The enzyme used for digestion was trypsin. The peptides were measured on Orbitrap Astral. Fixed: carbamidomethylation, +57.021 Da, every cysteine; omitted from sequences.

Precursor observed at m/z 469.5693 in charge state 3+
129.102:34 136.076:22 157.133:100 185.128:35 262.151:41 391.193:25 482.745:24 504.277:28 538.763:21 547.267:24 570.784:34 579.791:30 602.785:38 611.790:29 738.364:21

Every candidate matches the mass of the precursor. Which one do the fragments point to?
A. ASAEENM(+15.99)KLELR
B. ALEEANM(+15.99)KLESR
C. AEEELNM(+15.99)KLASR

ALEEANM(+15.99)KLESR, labeled B.

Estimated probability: 99%
Labelled peaks: {"157.13": "a2+", "185.13": "b2+", "262.15": "y2+", "391.19": "y3+", "482.75": "y8++", "504.28": "y4+", "547.27": "y9++", "579.79": "y10-CH4SO++", "602.79": "y10-H2O++", "611.79": "y10++"}